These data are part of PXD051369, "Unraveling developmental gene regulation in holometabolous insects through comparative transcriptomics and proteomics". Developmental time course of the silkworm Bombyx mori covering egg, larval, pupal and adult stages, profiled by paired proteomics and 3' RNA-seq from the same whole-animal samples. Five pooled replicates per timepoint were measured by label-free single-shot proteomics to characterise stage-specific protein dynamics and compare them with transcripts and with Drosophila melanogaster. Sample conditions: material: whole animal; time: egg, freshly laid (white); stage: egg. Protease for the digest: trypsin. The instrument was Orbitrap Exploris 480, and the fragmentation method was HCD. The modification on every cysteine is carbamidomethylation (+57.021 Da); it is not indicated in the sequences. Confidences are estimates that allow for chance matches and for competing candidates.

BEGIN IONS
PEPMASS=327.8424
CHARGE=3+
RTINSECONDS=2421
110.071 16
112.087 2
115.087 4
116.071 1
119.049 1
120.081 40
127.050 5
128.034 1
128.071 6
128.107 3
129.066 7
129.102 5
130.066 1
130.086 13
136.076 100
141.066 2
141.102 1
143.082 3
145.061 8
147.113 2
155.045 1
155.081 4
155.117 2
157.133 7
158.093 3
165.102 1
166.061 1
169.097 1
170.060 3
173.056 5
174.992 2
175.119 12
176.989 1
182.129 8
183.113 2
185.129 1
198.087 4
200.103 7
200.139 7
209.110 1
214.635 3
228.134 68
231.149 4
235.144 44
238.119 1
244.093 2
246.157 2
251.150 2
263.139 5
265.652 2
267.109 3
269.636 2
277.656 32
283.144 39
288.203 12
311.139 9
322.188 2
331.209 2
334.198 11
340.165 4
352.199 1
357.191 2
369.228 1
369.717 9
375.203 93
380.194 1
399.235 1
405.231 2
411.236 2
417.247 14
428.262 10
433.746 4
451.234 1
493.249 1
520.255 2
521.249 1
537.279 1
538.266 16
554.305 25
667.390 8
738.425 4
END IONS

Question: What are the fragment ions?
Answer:
  277.656 y4++
  554.305 y4+
  110.071 immonium H
  417.247 y3+
  288.203 y2+
  175.119 y1+
  334.198 y5++
  369.717 y6++
  145.061 a2+
  667.390 y5+
  200.103 int GAA
  173.056 b2+
  738.425 y6+
  433.746 y8++
  158.093 y1-NH3+
  322.188 int ALH
  112.087 immonium R-NH3
  405.231 y7++
  244.093 b3+
  380.194 int LHE
  399.235 y3-H2O+
  537.279 y4-NH3+
  451.234 int ALHE
  155.045 b2-H2O+

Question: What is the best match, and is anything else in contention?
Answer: N[Deamidated]GAALHEIR, probability 0.99

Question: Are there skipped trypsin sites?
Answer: Count: 0.

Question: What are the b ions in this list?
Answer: b2 and b3.

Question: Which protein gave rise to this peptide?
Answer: Pyruvate kinase (A0A8R1WK82), residues 312 to 320; the same sequence is also encoded elsewhere (other genes: 3).